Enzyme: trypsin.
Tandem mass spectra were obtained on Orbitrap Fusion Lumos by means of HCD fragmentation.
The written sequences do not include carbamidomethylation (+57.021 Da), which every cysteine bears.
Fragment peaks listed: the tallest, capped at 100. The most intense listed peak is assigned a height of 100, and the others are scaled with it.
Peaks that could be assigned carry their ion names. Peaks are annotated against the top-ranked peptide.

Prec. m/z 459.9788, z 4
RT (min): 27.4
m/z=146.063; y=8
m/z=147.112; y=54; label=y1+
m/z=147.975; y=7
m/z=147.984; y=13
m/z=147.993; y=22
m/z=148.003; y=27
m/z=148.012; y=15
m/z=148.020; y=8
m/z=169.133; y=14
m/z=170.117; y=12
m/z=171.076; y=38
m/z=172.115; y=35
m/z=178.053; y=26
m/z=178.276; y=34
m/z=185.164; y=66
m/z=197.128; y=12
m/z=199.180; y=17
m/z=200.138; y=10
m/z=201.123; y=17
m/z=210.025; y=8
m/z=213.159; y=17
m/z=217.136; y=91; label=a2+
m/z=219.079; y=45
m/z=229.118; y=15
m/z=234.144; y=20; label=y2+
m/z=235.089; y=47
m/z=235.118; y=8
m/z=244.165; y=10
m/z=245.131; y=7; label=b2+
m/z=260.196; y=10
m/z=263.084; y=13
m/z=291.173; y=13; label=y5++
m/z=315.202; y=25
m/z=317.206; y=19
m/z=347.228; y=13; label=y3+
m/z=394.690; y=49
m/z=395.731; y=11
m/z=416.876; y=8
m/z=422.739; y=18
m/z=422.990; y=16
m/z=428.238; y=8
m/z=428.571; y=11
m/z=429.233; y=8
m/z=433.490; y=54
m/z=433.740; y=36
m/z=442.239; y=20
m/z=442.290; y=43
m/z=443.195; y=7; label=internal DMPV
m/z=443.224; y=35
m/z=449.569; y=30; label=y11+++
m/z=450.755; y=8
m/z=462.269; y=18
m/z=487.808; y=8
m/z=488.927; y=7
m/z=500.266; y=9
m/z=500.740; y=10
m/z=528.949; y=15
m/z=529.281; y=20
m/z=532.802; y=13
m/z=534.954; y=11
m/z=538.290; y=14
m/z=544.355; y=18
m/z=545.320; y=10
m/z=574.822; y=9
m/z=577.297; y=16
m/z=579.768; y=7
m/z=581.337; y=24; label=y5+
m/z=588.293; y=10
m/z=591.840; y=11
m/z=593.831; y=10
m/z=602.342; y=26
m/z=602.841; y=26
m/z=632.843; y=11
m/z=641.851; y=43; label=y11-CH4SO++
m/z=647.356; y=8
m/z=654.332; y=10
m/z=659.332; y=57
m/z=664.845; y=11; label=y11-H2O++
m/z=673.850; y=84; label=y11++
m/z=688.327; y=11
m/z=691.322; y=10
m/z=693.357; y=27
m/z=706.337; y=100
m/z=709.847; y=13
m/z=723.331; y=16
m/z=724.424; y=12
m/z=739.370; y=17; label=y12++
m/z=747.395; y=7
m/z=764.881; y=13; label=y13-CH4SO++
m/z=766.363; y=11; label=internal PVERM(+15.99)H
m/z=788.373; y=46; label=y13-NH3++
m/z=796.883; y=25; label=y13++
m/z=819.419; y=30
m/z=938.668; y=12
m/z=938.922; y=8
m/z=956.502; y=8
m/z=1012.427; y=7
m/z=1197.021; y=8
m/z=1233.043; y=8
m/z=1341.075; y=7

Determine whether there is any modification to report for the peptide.
Yes. Modification list: oxidation on M9.

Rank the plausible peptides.
MIDMPVERM(+15.99)HPHLSK [fairly high, 95%]

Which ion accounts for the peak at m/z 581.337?
m/z 581.337 is labelled y5+, which refers to the last 5 residues (PHLSK), charge 1+.

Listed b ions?
b2.

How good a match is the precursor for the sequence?
Calculation gives m/z 459.9784, hence an error of +0.9 ppm.